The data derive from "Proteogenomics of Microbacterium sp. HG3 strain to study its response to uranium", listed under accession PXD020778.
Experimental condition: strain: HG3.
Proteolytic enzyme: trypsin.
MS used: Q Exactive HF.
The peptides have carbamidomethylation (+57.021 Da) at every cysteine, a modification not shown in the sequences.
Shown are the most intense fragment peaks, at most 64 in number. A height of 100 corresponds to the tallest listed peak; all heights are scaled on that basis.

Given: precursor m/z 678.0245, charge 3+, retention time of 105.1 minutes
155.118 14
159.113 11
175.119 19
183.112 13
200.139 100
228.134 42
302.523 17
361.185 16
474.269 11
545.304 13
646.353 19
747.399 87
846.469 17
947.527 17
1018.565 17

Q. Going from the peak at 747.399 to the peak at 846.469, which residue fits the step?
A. Difference 99.070, in line with valine (V) (residue mass 99.068).

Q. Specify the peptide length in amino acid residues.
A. Residue count: 20.

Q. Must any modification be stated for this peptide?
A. No, none to report.

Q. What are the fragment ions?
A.
175.119 y1
361.185 y3
474.269 y4
545.304 y5
646.353 y6
747.399 y7
846.469 y8
947.527 y9
1018.565 y10
228.134 b2
200.139 a2

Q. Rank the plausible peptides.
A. NLSAEVSVDVATVTTALGER
Certainty: secure, 99%

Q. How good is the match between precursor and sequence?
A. Calc. m/z 678.0234, error +1.6 ppm.

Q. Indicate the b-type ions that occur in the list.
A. b2.